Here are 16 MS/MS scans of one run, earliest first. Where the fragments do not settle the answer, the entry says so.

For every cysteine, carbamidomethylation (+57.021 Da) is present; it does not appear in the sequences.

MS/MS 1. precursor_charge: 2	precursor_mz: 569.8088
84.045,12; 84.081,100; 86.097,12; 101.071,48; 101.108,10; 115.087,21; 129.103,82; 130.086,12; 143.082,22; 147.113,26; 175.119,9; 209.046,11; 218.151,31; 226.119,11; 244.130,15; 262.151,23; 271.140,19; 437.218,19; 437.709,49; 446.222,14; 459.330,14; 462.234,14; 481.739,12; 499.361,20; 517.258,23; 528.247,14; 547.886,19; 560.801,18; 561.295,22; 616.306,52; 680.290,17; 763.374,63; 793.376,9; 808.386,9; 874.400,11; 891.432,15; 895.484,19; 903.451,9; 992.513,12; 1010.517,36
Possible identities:
1. KDGTYDKIAK (99%)
Annotation: 147.11 y1 +K, 218.15 y2 +A, 459.33 y4 +KI, 895.48 y8, 1010.52 y9 +D, 244.13 b2 +KD, 680.29 b6, 808.39 b7 +K, 992.51 b9 +IA, 129.10 y1-H2O, 130.09 y1-NH3, 226.12 b2-H2O, 903.45 b8-H2O, 101.11 a1, 560.80 prec-H2O²⁺, 561.30 prec-NH3²⁺, 84.08 imm(K-NH3), 86.10 imm(L/I)

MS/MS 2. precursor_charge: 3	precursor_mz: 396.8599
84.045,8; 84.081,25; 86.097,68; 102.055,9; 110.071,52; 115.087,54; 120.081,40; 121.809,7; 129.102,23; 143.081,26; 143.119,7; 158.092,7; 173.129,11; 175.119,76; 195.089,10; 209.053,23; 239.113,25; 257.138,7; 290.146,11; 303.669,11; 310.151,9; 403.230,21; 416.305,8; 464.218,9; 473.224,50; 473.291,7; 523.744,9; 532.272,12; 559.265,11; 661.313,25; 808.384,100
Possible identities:
1. AATHFEEIDR (99%)
Annotation: 175.12 y1 +R, 290.15 y2 +D, 403.23 y3 +I, 532.27 y4 +E, 661.31 y5 +E, 808.38 y6 +F, 473.22 y7²⁺ +H, 523.74 y8²⁺ +T, 559.27 y9²⁺ +A, 143.08 b2 +AA, 158.09 y1-NH3, 464.22 y7-H2O²⁺, 115.09 a2, 239.11 int. TH, 310.15 int. ATH, 84.05 imm(E-H2O), 86.10 imm(L/I), 102.06 imm(E), 110.07 imm(H), 120.08 imm(F)

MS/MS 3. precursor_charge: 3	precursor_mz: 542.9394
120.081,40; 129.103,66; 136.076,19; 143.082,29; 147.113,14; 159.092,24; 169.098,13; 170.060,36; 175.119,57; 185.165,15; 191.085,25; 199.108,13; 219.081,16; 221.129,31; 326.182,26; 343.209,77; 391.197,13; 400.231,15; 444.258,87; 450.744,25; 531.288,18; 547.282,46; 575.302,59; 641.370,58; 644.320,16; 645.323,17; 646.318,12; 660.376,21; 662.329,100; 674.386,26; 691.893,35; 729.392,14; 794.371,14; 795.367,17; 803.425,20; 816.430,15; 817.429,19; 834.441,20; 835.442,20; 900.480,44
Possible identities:
1. KFDGVLSSMSMTPAR (99%)
Annotation: 175.12 y1 +R, 343.21 y3 +PA, 444.26 y4 +T, 575.30 y5 +M, 662.33 y6 +S, 391.20 b3 +KFD, 547.28 b5 +GV, 660.38 b6 +L, 834.44 b8 +SS, 326.18 y3-NH3, 644.32 y6-H2O, 729.39 b7-H2O, 816.43 b8-H2O, 169.10 int. PA, 191.09 int. SM-CO, 199.11 int. TP, 219.08 int. SM, 120.08 imm(F), 835.44 b8 M+1

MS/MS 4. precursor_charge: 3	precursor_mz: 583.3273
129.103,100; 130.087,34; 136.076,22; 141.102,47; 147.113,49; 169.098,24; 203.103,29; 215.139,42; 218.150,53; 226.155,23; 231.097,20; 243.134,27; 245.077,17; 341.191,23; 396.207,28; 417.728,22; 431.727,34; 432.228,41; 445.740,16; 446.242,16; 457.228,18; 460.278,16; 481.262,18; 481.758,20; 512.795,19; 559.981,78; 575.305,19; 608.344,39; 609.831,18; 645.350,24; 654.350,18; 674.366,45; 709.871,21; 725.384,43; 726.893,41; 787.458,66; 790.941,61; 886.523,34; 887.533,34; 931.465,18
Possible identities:
1. APKDELAHVLVDEIAK (99%)
Annotation: 147.11 y1 +K, 218.15 y2 +A, 460.28 y4 +EI, 575.31 y5 +D, 787.46 y7 +LV, 886.52 y8 +V, 169.10 b2 +AP, 654.35 b6, 725.38 b7 +A, 431.73 b8²⁺ +H, 481.26 b9²⁺ +V, 129.10 y1-H2O, 130.09 y1-NH3, 141.10 a2, 457.23 int. LVDE, 887.53 y8 M+1

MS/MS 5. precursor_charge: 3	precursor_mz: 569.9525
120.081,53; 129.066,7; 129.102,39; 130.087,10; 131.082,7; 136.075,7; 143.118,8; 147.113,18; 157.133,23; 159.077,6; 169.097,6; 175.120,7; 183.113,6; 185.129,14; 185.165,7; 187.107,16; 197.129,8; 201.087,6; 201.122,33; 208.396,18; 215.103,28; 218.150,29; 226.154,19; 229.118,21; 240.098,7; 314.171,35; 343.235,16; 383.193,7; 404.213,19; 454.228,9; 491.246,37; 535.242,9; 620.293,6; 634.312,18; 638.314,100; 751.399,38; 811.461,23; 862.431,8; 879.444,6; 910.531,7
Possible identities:
1. VDVVSAEEQIFSGEAK (99%)
Annotation: 147.11 y1 +K, 218.15 y2 +A, 404.21 y4 +GE, 491.25 y5 +S, 638.31 y6 +F, 751.40 y7 +I, 215.10 b2 +VD, 314.17 b3 +V, 129.10 y1-H2O, 130.09 y1-NH3, 201.12 y2-NH3, 862.43 y8-NH3, 187.11 a2, 131.08 int. SA-CO, 159.08 int. SA, 201.09 int. AE, 120.08 imm(F)

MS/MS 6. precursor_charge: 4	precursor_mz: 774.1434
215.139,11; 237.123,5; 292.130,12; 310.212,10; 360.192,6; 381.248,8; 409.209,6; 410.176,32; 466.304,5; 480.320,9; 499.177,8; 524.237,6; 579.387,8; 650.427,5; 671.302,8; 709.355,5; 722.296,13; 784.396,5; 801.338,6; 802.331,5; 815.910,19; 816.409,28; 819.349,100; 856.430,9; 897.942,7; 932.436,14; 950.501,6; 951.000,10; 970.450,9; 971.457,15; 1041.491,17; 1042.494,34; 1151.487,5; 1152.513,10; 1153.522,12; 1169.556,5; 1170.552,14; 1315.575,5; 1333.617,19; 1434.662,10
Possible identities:
1. LGVPVIAVVDTNHSPEGVDYVIPGNDDSSK (60%)
2. something else (40%)
Annotation: 722.30 y7, 819.35 y8 +P, 410.18 y8²⁺, 932.44 y9 +I, 466.30 b5, 579.39 b6 +I, 650.43 b7 +A, 950.50 b19²⁺, 801.34 y8-H2O, 802.33 y8-NH3, 310.21 int. PVI, 381.25 int. PVIA, 480.32 int. PVIAV, 499.18 int. PGNDD, 951.00 b19²⁺ M+1
Apparently also in the isolation window: ITYQADALFDFDK, 2+, precursor 773.88. Ions: 215.14 b2, 409.21 y3, 524.24 y4, 671.30 y5, 970.45 y8, 1041.49 y9, 1169.56 y10

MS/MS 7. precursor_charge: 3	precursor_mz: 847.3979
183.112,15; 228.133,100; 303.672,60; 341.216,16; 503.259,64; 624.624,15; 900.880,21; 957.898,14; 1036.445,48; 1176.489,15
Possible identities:
1. LNLQSAIAGETHEYTDMYPGMAK (90%)
Annotation: 503.26 y5, 1176.49 y10, 900.88 y16²⁺, 1036.45 y19²⁺ +SAI, 228.13 b2 +LN, 341.22 b3 +L

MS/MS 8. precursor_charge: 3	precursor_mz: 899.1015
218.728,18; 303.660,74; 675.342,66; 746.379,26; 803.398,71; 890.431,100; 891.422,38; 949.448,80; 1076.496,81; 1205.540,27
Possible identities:
1. LFTM(ox)FAAPPEQQLEWSGAGVEGASR (90%)
Annotation: 675.34 y7, 746.38 y8 +A, 803.40 y9 +G, 890.43 y10 +S, 1076.50 y11 +W, 1205.54 y12 +E, 949.45 y18²⁺

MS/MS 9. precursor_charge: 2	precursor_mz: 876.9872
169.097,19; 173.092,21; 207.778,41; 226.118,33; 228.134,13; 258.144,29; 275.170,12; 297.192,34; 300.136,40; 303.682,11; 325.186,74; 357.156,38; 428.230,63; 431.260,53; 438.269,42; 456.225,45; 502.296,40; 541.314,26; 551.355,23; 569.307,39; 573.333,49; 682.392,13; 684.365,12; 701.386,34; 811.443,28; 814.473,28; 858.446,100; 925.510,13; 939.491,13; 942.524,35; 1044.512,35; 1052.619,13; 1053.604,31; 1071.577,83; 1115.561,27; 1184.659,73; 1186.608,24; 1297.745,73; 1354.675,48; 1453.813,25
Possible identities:
1. MPAGVLLEQLQAAGVQK (99%)
Annotation: 275.17 y2 +QK, 431.26 y4 +GV, 502.30 y5 +A, 573.33 y6 +A, 701.39 y7 +Q, 814.47 y8 +L, 942.52 y9 +Q, 1071.58 y10 +E, 1184.66 y11 +L, 1297.75 y12 +L, 1453.81 y14 +GV, 300.14 b3 +MPA, 357.16 b4 +G, 456.23 b5 +V, 569.31 b6 +L, 682.39 b7 +L, 811.44 b8 +E, 939.49 b9 +Q, 258.14 y2-NH3, 684.37 y7-NH3, 925.51 y9-NH3, 428.23 a5, 541.31 a6, 169.10 int. PA, 226.12 int. PAG, 228.13 int. VQ, 325.19 int. PAGV, 438.27 int. PAGVL, 551.36 int. PAGVLL

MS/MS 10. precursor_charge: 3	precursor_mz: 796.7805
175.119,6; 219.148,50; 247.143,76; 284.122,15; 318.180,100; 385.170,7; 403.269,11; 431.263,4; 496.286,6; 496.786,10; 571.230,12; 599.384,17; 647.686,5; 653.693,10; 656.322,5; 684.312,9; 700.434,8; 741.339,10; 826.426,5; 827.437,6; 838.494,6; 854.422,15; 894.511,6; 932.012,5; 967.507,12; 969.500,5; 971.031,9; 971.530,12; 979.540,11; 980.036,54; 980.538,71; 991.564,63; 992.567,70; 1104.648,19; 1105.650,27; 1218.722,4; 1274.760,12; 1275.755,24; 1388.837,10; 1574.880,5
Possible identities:
1. FVALPGETGELGILPGHTPLITR (90%)
Annotation: 175.12 y1 +R, 599.38 y5, 700.43 y6 +T, 894.51 y8 +GH, 991.56 y9 +P, 496.29 y9²⁺, 1104.65 y10 +L, 1274.76 y12 +GI, 979.54 y19²⁺, 247.14 b2 +FV, 318.18 b3 +A, 431.26 b4 +L, 219.15 a2, 403.27 a4, 284.12 int. PGE, 385.17 int. PGET, 571.23 int. PGETGE, 992.57 y9 M+1

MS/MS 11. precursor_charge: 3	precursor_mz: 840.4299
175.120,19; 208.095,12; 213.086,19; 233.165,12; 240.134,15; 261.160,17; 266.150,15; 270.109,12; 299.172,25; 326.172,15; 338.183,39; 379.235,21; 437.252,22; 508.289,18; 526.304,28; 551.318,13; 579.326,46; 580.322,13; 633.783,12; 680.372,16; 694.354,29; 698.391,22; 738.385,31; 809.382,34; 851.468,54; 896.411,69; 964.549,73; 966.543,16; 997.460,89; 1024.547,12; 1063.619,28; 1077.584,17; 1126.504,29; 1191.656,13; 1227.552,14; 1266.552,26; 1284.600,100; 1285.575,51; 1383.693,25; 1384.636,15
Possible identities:
1. ATPPALFPDLLVGTETSDDAAVYR (99%)
Annotation: 175.12 y1 +R, 338.18 y2 +Y, 437.25 y3 +V, 508.29 y4 +A, 579.33 y5 +A, 694.35 y6 +D, 809.38 y7 +D, 896.41 y8 +S, 997.46 y9 +T, 1126.50 y10 +E, 1227.55 y11 +T, 551.32 b6, 698.39 b7 +F, 1266.55 y12-H2O, 633.78 y12-H2O²⁺, 680.37 b7-H2O, 213.09 int. PD, 233.17 int. LF-CO, 261.16 int. LF, 266.15 int. PPA, 326.17 int. PDL, 379.24 int. PPAL, 526.30 int. PPALF

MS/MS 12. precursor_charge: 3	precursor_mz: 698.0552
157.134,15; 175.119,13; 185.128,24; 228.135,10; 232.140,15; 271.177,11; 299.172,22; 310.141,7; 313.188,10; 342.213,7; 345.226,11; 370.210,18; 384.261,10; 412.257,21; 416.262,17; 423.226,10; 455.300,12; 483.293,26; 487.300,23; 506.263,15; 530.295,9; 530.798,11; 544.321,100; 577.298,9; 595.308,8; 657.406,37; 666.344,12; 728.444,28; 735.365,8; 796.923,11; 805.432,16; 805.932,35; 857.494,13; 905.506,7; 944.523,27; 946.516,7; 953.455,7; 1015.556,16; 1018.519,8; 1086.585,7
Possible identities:
1. IAAGVAPPDLTAASEALGAALGR (99%)
Annotation: 175.12 y1 +R, 232.14 y2 +G, 345.23 y3 +L, 416.26 y4 +A, 487.30 y5 +A, 544.32 y6 +G, 657.41 y7 +L, 728.44 y8 +A, 944.52 y10 +SE, 1015.56 y11 +A, 1086.59 y12 +A, 805.43 y17²⁺, 185.13 b2 +IA, 313.19 b4 +AG, 412.26 b5 +V, 483.29 b6 +A, 905.51 b10, 796.92 y17-NH3²⁺, 157.13 a2, 384.26 a5, 455.30 a6, 228.14 int. AGV, 299.17 int. AAGV, 310.14 int. PPD, 423.23 int. PPDL, 595.31 int. PPDLTA

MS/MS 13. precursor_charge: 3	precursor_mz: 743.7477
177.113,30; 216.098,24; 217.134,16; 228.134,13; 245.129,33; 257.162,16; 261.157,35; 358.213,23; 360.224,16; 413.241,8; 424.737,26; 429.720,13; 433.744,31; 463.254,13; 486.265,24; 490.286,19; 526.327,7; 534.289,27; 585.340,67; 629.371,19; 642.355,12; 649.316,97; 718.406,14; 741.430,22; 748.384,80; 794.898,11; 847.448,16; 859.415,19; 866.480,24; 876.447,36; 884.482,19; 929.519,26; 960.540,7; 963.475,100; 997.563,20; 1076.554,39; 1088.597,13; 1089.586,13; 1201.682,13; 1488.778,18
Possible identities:
1. GVPFIQVPTTLLSQVDSSVGGK (90%)
Annotation: 261.16 y3 +GGK, 360.22 y4 +V, 534.29 y6 +SS, 649.32 y7 +D, 748.38 y8 +V, 876.45 y9 +Q, 963.48 y10 +S, 1076.55 y11 +L, 1488.78 y15, 642.36 b6, 741.43 b7 +V, 859.42 y9-NH3, 429.72 y9-H2O²⁺, 216.10 int. SQ, 217.13 int. PF-CO, 228.13 int. QV, 245.13 int. PF, 358.21 int. PFI, 413.24 int. PTTL, 526.33 int. PTTLL, 585.34 int. PFIQV
Apparently also in the isolation window: EKNVDKDVVLGALEAALASASK, 3+, precursor 743.42. Ions: 463.25 y5, 718.41 y8, 847.45 y9, 960.54 y10, 1088.60 y12, 1201.68 y13

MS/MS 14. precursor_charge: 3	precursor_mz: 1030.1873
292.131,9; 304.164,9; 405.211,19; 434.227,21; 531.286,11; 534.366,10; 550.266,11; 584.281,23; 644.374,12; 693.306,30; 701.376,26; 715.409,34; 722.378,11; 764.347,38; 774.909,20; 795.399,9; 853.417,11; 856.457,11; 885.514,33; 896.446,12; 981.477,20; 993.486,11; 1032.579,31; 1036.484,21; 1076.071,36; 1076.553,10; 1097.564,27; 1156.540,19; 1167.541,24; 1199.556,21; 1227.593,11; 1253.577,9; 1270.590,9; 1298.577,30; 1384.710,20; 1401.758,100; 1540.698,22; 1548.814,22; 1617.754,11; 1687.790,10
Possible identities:
1. IHGLSDVMQGEMLEFPGNTFGLALNLER (90%)
Annotation: 304.16 y2 +ER, 531.29 y4 +NL, 644.37 y5 +L, 715.41 y6 +A, 885.51 y8 +GL, 1032.58 y9 +F, 1401.76 y13, 701.38 y13²⁺, 1548.81 y14 +F, 774.91 y14²⁺, 722.38 b7, 853.42 b8 +M, 981.48 b9 +Q, 1167.54 b11 +GE, 584.28 b11²⁺, 1298.58 b12 +M, 1540.70 b14 +LE, 1687.79 b15 +F, 1384.71 y13-NH3, 1270.59 a12

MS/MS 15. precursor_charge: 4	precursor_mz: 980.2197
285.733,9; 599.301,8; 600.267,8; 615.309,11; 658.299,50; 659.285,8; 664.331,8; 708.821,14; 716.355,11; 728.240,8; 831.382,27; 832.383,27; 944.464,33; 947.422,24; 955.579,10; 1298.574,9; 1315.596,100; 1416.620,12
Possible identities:
1. QYDPVVDLVQAVTADNYFGSTFATPGDVDNNDNSLR (60%)
2. something else (40%)
Annotation: 832.38 y7, 947.42 y8 +D, 1315.60 y12, 658.30 y12²⁺, 1416.62 y13 +T, 708.82 y13²⁺, 1298.57 y12-NH3

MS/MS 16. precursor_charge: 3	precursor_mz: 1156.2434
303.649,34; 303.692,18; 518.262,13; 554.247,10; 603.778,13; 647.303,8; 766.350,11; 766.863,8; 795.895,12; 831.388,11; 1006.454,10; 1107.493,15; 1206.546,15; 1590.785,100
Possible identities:
1. VTGFTNSEEAAVELTEVVPFLVQDMLETNGAR (60%)
2. something else (40%)
Annotation: 518.26 y5, 647.30 y6 +E, 1006.45 y9 +DML, 1590.79 y14, 795.90 y14²⁺, 1107.49 b11, 1206.55 b12 +V

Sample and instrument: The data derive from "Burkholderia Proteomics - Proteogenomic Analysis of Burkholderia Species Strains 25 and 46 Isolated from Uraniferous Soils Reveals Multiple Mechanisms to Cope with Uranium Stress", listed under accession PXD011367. The sample analysed here came from Burkholderia sp. H5.7(2011). Conditions of this sample: strain: SRS-46; genome: SAMN08567954; material: cells; treatment: untreated (no uranium); dose: 0 µM uranium; time: 1 day; medium: 4 M medium with 0.04% yeast extract. Proteolysis was carried out with trypsin. The instrument in this experiment was Q Exactive.